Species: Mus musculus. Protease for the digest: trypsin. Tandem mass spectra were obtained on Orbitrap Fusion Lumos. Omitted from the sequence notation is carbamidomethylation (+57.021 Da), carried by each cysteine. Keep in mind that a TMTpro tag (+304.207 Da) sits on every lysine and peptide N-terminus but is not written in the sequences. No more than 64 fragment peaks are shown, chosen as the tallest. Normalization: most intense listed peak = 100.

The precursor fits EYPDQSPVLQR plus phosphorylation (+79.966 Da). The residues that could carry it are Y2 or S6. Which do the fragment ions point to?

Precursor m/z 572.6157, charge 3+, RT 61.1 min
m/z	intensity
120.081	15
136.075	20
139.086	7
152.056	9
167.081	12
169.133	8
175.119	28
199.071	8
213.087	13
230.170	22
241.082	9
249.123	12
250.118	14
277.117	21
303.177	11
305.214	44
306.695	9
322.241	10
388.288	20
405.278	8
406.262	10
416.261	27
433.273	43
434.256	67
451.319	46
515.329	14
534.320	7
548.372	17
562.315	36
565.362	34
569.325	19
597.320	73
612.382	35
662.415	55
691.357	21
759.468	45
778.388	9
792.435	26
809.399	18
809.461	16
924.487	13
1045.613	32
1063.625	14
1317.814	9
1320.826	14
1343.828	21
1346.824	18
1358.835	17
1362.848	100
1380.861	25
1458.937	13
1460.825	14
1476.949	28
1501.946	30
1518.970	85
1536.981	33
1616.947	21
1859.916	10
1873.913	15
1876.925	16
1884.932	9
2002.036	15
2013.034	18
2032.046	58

Answer: S6 (EYPDQS(ph)PVLQR). Judged by b2 at 597.320 and b4 at 809.399, the fit is to S6 and not to Y2.

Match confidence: 0.99
Peak identities: 136.075 (immonium Y) | 175.119 (y1) | 303.177 (y2) | 305.214 (whole tag) | 306.695 (y5++) | 406.262 (a1) | 416.261 (y3) | 434.256 (b1) | 515.329 (y4) | 569.325 (a2) | 597.320 (b2) | 612.382 (y5) | 809.399 (b4) | 809.461 (y7-H3PO4) | 924.487 (y8-H3PO4)